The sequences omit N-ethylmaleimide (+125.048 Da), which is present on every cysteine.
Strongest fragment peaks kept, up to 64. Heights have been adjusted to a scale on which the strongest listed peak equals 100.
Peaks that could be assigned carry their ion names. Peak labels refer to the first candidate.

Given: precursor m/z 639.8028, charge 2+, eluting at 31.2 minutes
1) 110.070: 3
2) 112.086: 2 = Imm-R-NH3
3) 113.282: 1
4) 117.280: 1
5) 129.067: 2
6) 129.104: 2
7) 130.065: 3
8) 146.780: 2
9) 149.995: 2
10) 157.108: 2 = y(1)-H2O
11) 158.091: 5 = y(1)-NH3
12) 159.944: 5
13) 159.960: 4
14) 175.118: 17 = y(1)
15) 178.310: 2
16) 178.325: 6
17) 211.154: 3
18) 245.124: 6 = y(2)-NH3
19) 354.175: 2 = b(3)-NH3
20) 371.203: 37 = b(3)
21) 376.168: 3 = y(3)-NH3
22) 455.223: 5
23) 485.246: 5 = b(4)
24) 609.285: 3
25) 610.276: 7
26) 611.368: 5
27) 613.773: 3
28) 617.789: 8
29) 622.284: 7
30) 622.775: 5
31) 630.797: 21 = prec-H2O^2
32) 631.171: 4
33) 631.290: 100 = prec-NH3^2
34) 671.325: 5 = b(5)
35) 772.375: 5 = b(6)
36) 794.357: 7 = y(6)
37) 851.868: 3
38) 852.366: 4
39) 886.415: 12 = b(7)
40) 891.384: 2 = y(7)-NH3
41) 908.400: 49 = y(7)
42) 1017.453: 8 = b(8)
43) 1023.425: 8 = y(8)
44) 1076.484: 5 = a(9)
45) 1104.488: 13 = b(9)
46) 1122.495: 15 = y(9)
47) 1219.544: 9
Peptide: RVDNWTNMSR 0.99
Molecular formula: C52H83N19O17S
Theoretical neutral mass: 1277.5935 Da
Matched intensity: 77%
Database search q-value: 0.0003
Measured neutral mass: 1277.591 Da
Order not fixed by the main ion series: none

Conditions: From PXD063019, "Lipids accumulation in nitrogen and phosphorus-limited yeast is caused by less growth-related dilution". Organisms in this study: Yarrowia lipolytica and Rhodotorula toruloides. Recorded for this sample: strain: IFO0880; material: cells; method: label-free data-dependent acquisition, Orbitrap Fusion Lumos. Proteins were subjected to digestion with trypsin. Fragmented using HCD.